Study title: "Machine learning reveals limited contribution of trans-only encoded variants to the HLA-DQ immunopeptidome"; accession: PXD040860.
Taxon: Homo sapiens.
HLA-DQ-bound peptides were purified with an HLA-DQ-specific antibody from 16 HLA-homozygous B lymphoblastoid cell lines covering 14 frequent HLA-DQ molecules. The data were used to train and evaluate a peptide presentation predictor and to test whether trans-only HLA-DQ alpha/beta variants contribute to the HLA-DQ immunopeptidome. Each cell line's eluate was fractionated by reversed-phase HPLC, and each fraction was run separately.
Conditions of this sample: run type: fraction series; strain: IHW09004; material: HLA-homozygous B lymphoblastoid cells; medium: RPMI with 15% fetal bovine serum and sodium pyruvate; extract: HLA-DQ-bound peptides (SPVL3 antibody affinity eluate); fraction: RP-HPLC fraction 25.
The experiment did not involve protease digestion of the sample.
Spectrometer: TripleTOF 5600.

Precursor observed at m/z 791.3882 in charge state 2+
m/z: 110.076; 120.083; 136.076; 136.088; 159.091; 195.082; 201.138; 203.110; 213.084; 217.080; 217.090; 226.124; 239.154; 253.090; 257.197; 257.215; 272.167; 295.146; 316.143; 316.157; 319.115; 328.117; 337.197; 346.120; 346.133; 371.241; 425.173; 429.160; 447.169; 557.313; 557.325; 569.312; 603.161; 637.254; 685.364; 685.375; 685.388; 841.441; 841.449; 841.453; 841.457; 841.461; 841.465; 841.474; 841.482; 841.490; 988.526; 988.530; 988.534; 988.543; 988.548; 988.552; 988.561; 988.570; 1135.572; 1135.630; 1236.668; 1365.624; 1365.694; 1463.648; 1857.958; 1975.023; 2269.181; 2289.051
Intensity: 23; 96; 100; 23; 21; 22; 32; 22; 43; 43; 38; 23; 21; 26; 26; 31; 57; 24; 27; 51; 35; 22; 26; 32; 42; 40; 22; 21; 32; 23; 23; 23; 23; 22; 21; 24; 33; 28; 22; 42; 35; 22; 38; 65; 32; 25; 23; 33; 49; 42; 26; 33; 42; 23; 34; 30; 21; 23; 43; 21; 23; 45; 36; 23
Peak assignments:
* 272.167 = y2 +RP
* 371.241 = y3 +V
* 557.325 = y4 +W
* 685.375 = y5 +Q
* 841.465 = y7 +GV
* 988.534 = y8 +F
* 1135.630 = y9 +F
* 1236.668 = y10 +T
* 1365.694 = y11 +E
* 217.080 = b2 +TD
* 346.120 = b3 +E
* 447.169 = b4 +T
* 1463.648 = y12-NH3
* 328.117 = b3-H2O
* 429.160 = b4-H2O
* 120.083 = imm(F)
* 159.091 = imm(W)
Plausible peptides:
1. TDETFFGVQWVRP (prob. 99%)
Mods: none | Calculated mass: 1580.7623 Da | Mass error: -0.3 ppm | Intensity explained: 29% | Organism: Homo sapiens | Precursor neutral mass: 1580.762 Da | Residues whose order the peaks leave open: T1-D2, G7-V8, R12-P13